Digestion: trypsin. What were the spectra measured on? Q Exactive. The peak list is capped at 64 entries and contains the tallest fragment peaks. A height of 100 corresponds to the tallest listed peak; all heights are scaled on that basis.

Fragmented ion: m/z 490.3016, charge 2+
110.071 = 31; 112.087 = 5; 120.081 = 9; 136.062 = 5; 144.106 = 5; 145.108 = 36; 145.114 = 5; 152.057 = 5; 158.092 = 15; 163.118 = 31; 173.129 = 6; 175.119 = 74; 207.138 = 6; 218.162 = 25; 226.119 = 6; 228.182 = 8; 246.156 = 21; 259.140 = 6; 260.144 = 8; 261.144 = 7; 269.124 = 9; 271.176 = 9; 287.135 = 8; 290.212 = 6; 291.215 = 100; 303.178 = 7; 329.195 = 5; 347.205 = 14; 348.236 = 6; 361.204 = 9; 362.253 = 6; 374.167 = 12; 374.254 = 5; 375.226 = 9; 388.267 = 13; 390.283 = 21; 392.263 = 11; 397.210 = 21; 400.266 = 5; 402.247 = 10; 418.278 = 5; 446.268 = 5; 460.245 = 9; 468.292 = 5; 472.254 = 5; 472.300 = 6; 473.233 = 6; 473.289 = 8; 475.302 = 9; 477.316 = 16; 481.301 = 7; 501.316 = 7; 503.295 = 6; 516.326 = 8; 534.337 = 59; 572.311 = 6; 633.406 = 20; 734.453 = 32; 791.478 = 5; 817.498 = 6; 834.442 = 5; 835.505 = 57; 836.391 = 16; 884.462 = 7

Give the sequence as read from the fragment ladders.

Precursor at m/z 490.3016 and 2+, hence neutral mass 978.589 Da.

y ladder, starting at 19.018 for water plus a proton, read from the C-terminus:
y1 291.215: +272.197 = K(+144.10)
y2 390.283: +99.068 = V
y3 477.316: +87.033 = S
y4 534.337: +57.021 = G
y5 633.406: +99.069 = V
y6 734.453: +101.047 = T
End of the y ladder to MH+: 245.14 = T with the terminal +144.10

In the b series, reading runs from the N-terminus and begins at a proton (1.007):
b1 246.156: +245.149 = T with the terminal +144.10
b2 347.205: +101.049 = T
b 503.295: +156.090 = a gap that fits R, or G + V (order open)
Delta mass, final b ion to full peptide (MH+ minus water): 458.29 = a gap that fits K(+144.10) + W (order open)

Sequence matched: [+144.1021]-TTVGSVK[+144.1021] (theoretical mass 978.595 Da).

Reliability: 0.90
Ion assignments:
- 145.11: whole tag
- 218.16: a1
- 246.16: b1
- 291.22: y1
- 329.20: b2-H2O
- 347.21: b2
- 390.28: y2
- 418.28: a3
- 475.30: a4
- 477.32: y3
- 481.30: p-H2O++
- 503.30: b4
- 516.33: y4-H2O
- 534.34: y4
- 572.31: b5-H2O
- 633.41: y5
- 734.45: y6